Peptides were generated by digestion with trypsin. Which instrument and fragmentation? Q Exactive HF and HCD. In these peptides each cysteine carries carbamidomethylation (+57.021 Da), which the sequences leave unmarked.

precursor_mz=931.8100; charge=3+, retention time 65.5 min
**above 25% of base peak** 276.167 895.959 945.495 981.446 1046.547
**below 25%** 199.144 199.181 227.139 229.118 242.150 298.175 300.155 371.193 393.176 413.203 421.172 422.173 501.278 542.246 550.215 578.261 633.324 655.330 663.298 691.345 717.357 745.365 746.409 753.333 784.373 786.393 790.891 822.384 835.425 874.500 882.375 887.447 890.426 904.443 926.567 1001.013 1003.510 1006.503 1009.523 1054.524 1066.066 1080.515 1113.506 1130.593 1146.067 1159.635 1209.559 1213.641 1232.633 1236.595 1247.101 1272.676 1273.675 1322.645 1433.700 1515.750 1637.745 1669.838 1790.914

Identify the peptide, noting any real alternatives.
IN[+0.9840]TGFELQVPLFCNIGDKIEIDTR, probability 98%

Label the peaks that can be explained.
  229.118 b_2
  242.150 int(LQ)
  276.167 y_2
  371.193 int(ELQ)
  421.172 int(N[+0.9840]TGF)
  633.324 y_5
  663.298 b_6
  717.357 y_12++
  746.409 y_6
  790.891 y_13++
  874.500 y_7
  887.447 y_15-NH3++
  895.959 y_15++
  904.443 b_8
  945.495 y_16++
  1001.013 y_17-NH3++
  1003.510 b_9
  1009.523 y_17++
  1046.547 y_9
  1066.066 y_18++
  1130.593 y_19++
  1159.635 y_10
  1213.641 b_11
  1232.633 y_21++
  1273.675 y_11
  1433.700 y_12
  1790.914 y_15

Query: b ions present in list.
b2, b6, b8, b9 and b11.

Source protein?
Elongation factor P (efp, Q0K8N9), residues 154 to 177.